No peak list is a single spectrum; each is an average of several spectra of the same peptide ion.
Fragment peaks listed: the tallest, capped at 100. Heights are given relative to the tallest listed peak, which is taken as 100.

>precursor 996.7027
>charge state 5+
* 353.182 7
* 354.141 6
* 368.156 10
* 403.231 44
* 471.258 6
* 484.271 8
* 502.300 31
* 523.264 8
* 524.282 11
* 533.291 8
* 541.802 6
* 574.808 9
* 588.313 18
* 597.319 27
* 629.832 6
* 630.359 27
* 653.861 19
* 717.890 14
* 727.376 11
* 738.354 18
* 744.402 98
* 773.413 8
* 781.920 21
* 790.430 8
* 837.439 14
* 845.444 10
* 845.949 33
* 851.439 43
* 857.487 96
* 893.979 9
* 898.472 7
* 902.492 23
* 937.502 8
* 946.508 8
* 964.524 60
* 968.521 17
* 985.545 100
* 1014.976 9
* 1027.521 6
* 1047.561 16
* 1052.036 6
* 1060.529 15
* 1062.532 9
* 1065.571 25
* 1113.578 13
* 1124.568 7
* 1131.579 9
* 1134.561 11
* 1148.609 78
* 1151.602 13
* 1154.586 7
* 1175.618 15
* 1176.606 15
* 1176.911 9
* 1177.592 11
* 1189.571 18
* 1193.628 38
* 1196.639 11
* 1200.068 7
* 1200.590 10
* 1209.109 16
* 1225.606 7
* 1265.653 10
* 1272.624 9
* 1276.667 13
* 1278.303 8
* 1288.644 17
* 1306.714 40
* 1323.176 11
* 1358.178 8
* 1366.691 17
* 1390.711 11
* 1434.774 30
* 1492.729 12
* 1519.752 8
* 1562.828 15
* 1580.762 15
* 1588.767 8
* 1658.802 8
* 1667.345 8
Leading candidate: ISNAHSQLLTQLQQQLSDNQSDIDSLRGQIQENQYQLNQVVER
How sure: 99%
Mods: none
Elemental formula: C208H340N66O76
Calculated mass: 4978.4769 Da
Bonds covered: 26 of 42
Stretches of unproven order: I1-H5, S6-Q7, S17-Q20, S25-Q31, V41-R43
Annotation:
403.231 → y3
471.258 → internal TQLQ
502.300 → y4
523.264 → b5
524.282 → b10-18(2+)
533.291 → b10(2+)
574.808 → y9(2+)
588.313 → b11-18(2+)
597.319 → b11(2+)
629.832 → y10-18(2+)
630.359 → y5
653.861 → b12(2+)
717.890 → b13(2+)
727.376 → y6-17
738.354 → b7
744.402 → y6
773.413 → b14-17(2+)
781.920 → b14(2+)
837.439 → b15-17(2+)
845.949 → b15(2+)
851.439 → b8
857.487 → y7
893.979 → b16-17(2+)
902.492 → b16(2+)
937.502 → b17-17(2+)
946.508 → b9-18
964.524 → b9
968.521 → y8-17
985.545 → y8
1047.561 → b10-18
1052.036 → b19-17(2+)
1065.571 → b10
1124.568 → b20(2+)
1131.579 → y9-17
1148.609 → y9
1151.602 → y19(2+)
1175.618 → b11-18
1176.606 → b11-17
1177.592 → b11-17 isotope
1193.628 → b11
1209.109 → y20(2+)
1225.606 → b22(2+)
1265.653 → y21(2+)
1276.667 → y10
1306.714 → b12
1323.176 → y22(2+)
1358.178 → y23-17(2+)
1366.691 → y23(2+)
1390.711 → y11
1434.774 → b13
1519.752 → y12
1562.828 → b14
1588.767 → y27(2+)

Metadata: The material is from Escherichia coli. Ions fragmented via HCD.